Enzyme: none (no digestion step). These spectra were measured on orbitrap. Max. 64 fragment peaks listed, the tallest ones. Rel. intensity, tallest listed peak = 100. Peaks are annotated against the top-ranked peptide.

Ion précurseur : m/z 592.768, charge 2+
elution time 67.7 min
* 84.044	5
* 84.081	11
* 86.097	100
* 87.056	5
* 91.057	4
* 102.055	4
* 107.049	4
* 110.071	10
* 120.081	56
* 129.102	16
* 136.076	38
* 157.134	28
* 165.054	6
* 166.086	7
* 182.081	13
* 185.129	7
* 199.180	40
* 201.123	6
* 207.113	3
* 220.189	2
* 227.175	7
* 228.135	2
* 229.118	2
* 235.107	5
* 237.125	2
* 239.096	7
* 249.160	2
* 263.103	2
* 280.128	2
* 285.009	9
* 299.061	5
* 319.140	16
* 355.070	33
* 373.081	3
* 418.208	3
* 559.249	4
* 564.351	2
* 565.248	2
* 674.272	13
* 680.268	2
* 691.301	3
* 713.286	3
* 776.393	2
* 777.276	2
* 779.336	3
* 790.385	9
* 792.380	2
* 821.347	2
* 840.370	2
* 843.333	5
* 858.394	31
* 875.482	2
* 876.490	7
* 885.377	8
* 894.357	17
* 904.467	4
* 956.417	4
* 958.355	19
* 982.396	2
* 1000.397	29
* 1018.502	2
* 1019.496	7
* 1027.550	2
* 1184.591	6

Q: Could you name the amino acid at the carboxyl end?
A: Tyrosine, written Y.

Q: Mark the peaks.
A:
182.081  y1
319.140  y2
418.208  y3
565.248  y4
680.268  y5
843.333  y6
958.355  y7
227.175  b2
779.336  y6-CH4SO
894.357  y7-CH4SO
199.180  a2
86.097  immonium L/I
110.071  immonium H
136.076  immonium Y

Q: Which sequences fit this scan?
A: LIDYDM(+15.99)VHY
Probability: 99%

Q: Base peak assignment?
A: m/z 86.097 is labelled immonium L/I, which refers to the immonium ion of leucine or isoleucine.

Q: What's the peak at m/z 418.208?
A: Peak at m/z 418.208, assigned y3: the last 3 residues (VHY), charge 1+.

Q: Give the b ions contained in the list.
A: b2.

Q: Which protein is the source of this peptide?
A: G2/mitotic-specific cyclin-B2 (CCNB2, O95067), residues 295 to 303.